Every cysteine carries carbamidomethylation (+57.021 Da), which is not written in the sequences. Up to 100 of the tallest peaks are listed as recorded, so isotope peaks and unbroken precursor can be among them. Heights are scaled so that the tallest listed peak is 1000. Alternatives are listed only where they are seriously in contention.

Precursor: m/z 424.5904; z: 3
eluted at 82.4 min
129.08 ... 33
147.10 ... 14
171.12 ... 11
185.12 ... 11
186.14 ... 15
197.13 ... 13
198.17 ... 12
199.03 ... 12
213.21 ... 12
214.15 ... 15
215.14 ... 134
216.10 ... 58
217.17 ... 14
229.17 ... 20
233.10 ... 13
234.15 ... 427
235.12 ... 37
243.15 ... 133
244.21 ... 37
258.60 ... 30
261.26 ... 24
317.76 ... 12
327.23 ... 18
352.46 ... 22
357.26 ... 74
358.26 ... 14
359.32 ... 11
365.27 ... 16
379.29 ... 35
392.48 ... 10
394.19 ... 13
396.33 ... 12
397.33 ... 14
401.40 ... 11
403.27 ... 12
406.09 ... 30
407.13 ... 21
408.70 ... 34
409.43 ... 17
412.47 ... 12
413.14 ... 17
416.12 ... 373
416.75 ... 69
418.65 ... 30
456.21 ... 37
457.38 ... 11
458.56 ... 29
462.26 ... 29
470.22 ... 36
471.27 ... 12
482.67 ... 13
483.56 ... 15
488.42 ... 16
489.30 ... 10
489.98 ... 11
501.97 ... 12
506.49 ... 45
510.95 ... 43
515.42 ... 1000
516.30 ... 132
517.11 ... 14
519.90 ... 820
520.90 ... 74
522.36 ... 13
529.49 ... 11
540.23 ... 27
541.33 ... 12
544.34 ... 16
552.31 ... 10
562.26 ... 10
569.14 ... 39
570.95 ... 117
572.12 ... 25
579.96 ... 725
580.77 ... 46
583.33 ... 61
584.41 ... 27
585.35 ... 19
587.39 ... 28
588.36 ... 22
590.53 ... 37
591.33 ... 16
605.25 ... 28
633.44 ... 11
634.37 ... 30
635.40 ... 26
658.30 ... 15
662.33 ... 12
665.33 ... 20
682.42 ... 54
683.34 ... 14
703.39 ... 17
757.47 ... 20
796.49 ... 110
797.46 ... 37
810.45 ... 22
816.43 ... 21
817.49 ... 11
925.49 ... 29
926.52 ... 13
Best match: LENVLLKLDSK
Assignment confidence: near certain, 99%
Not ruled out: none close
Modified residues: none | Formula: C57H102N14O18 | Theoretical neutral mass: 1270.7497 Da | Error: -0.2 ppm | Explained intensity: 61% | Bond coverage: 8 of 10 | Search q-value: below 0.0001
Fragment ions: 234.15 (y2) | 352.46 (y6^2) | 816.43 (y7) | 408.70 (y7^2) | 515.42 (y9^2) | 579.96 (y10^2) | 243.15 (b2) | 357.26 (b3) | 456.21 (b4) | 682.42 (b6) | 810.45 (b7) | 519.90 (b9^2) | 129.08 (y1-18) | 570.95 (y10-18^2) | 215.14 (a2) | 358.26 (b3 iso1) | 457.38 (b4 iso1) | 683.34 (b6 iso1) | 817.49 (y7 iso1)

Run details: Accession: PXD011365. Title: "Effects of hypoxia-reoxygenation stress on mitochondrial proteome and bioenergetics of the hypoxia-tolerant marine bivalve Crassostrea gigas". The specimen is from Magallana gigas. Recorded for this sample: material: gill mitochondria; extract: phosphoprotein-enriched mitochondrial proteins. The protease used was trypsin. Fragmentation: CID. Fragment tolerance: 0.5 m/z.